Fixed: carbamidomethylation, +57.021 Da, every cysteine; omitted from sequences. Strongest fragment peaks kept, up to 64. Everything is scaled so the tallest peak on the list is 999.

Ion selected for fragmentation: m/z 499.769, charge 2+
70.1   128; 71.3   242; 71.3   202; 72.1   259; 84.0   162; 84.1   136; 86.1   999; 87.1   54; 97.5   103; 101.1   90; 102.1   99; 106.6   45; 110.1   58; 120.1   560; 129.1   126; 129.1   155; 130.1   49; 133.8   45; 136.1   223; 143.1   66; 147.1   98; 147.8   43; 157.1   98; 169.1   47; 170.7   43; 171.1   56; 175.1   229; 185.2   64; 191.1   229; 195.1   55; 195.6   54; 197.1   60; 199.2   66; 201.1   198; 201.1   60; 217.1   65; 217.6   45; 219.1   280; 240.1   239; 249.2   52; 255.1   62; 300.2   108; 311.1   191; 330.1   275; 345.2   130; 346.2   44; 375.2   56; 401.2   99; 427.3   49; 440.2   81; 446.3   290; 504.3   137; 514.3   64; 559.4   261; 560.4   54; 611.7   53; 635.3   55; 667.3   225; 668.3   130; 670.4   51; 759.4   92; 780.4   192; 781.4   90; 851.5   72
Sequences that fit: {"FAIYETVR": "fairly confident, 90%", "AM[+15.9949]LARQHR": "doubtful, 5%"}
Intensity explained: 39%
Bond coverage: 6 of 7
Observed mass: 997.523 Da
Matched peaks for the leading candidate:
70.1   128 unknown; 71.3   242 unknown; 71.3   202 unknown; 72.1   259 imm V; 84.0   162 unknown; 84.1   136 unknown; 86.1   999 imm L/I; 87.1   54 unknown; 97.5   103 unknown; 101.1   90 unknown; 102.1   99 unknown; 106.6   45 unknown; 110.1   58 unknown; 120.1   560 unknown; 129.1   126 unknown; 129.1   155 unknown; 130.1   49 unknown; 133.8   45 unknown; 136.1   223 imm Y; 143.1   66 unknown; 147.1   98 unknown; 147.8   43 unknown; 157.1   98 y1-H2O; 169.1   47 unknown; 170.7   43 unknown; 171.1   56 unknown; 175.1   229 y1; 185.2   64 unknown; 191.1   229 a2; 195.1   55 unknown; 195.6   54 unknown; 197.1   60 unknown; 199.2   66 unknown; 201.1   198 b2-H2O; 201.1   60 unknown; 217.1   65 unknown; 217.6   45 unknown; 219.1   280 b2; 240.1   239 unknown; 249.2   52 unknown; 255.1   62 unknown; 300.2   108 unknown; 311.1   191 unknown; 330.1   275 unknown; 345.2   130 unknown; 346.2   44 unknown; 375.2   56 y3; 401.2   99 unknown; 427.3   49 unknown; 440.2   81 unknown; 446.3   290 unknown; 504.3   137 y4; 514.3   64 unknown; 559.4   261 unknown; 560.4   54 unknown; 611.7   53 unknown; 635.3   55 unknown; 667.3   225 y5; 668.3   130 y5 M+1; 670.4   51 unknown; 759.4   92 unknown; 780.4   192 y6; 781.4   90 y6 M+1; 851.5   72 y7

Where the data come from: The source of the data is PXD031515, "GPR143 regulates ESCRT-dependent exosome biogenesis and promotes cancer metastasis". Organism of origin: Homo sapiens. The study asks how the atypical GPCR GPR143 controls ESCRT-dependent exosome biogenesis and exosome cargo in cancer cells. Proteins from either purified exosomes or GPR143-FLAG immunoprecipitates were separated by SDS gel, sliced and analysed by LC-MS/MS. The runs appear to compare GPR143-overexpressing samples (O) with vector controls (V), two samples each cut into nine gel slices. Acquisition instrument: Q Exactive. MS2 resolution: low (0.5 m/z tolerance).